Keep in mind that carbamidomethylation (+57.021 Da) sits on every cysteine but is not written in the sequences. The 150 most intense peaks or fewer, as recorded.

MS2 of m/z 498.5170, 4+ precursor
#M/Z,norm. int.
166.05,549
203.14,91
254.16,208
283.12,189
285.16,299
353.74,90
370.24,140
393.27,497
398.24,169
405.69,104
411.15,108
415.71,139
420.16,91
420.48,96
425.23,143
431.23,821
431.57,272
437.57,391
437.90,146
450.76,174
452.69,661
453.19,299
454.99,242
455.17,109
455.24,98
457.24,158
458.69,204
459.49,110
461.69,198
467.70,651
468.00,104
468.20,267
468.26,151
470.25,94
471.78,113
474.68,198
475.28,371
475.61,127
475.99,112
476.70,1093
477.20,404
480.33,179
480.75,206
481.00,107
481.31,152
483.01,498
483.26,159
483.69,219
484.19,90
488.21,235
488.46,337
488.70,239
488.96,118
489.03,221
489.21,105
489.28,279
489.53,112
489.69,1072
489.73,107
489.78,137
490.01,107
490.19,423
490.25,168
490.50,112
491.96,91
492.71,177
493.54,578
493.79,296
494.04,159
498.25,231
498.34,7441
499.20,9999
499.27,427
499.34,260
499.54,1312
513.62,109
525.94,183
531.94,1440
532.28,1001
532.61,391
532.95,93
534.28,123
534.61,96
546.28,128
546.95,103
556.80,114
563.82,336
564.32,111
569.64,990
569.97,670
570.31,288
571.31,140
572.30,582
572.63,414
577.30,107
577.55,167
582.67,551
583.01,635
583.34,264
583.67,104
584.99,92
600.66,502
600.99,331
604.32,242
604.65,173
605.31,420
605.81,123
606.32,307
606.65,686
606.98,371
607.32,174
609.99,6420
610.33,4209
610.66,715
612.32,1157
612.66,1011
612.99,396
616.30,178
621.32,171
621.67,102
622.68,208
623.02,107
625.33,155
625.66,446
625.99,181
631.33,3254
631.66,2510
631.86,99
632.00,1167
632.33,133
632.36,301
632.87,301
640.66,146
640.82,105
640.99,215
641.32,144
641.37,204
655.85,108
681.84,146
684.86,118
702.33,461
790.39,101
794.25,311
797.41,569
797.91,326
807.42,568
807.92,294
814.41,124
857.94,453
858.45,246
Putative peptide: VGQIPQHTTEQHIRSLF (90%)
Modifications: none
Precursor error: +0.2 ppm
Share of listed intensity explained: 23%
Observed mass: 1990.039 Da
Labelled peaks: 285.16 b3+; 370.24 a4+; 398.24 b4+; 431.23 b8++; 450.76 y7++; 459.49 y15++++; 531.94 y13+++; 532.28 y13+++ iso1; 532.61 y13+++ iso2; 532.95 y13+++ iso3; 546.28 b10++; 556.80 y9-H2O++; 569.64 y14+++; 569.97 y14+++ iso1; 570.31 y14+++ iso2; 606.32 b6-NH3+; 612.32 y15+++; 612.66 y15+++ iso1; 612.99 y15+++ iso2; 631.33 y16+++; 631.66 y16+++ iso1; 632.00 y16+++ iso2; 632.33 y16+++ iso3; 684.86 y11++; 797.41 y13++; 797.91 y13++ iso1

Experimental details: Sample: Chlamydomonas reinhardtii. Co-fractionation and crosslinking mass spectrometry to discover conserved protein complexes in Chlamydomonas reinhardtii. A native cell extract was separated by size exclusion chromatography. Each fraction was crosslinked with DSSO and digested with trypsin or chymotrypsin, and each digest was run twice. The sample: run type: fraction series; strain: UTEX 90; material: whole-cell native extract; treatment: DSSO crosslinking (0.5 mM, 1 hour); extract: size exclusion chromatography fraction of native extract; fraction: SEC fraction 16. Enzymatic digestion was performed using chymotrypsin. The spectra come from Orbitrap Fusion Lumos, and fragmentation was by CID.